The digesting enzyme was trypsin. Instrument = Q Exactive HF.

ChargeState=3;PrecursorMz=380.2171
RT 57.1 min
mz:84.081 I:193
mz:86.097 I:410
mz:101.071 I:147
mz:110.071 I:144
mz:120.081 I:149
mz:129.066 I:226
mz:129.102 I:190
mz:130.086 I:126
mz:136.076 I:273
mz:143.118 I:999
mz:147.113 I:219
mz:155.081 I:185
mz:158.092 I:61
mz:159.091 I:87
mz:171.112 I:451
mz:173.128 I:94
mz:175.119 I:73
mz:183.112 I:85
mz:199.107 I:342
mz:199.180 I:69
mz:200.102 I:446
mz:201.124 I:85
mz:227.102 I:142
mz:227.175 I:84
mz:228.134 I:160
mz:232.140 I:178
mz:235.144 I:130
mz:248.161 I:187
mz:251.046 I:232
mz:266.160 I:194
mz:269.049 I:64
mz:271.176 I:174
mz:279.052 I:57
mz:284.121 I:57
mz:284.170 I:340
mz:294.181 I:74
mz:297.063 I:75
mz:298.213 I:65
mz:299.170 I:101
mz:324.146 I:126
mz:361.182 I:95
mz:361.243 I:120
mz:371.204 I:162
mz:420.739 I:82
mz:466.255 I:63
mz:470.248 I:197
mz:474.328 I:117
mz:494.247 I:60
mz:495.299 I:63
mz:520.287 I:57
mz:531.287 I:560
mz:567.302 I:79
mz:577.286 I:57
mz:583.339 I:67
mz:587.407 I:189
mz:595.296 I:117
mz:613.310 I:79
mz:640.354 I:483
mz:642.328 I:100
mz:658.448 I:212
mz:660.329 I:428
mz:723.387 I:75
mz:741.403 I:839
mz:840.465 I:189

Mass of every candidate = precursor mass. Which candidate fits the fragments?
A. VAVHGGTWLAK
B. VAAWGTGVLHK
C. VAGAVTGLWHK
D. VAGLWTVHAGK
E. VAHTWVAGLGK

Answer: C

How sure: 99%
Assignments: 84.08 is immonium K-NH3, 86.10 is immonium L/I, 101.07 is int AG-CO, 110.07 is immonium H, 129.07 is int AG, 129.10 is y1-H2O, 130.09 is y1-NH3, 143.12 is a2, 147.11 is y1, 159.09 is immonium W, 171.11 is b2, 173.13 is int VT-CO, 183.11 is int VT-H2O, 200.10 is int AGA, 201.12 is int VT, 228.13 is b3, 266.16 is y2-H2O, 271.18 is a4, 284.17 is y2, 299.17 is b4, 324.15 is int WH, 371.20 is y6(2+), 420.74 is y7(2+), 470.25 is y3, 494.25 is int GLWH, 520.29 is y10(2+), 583.34 is y4, 640.35 is y5, 723.39 is y6-H2O, 741.40 is y6, 840.47 is y7
Looks chimeric with: VAIIITK, 2+, precursor 379.26. Ions: 248.16 is y2, 361.24 is y3, 474.33 is y4, 587.41 is y5, 658.45 is y6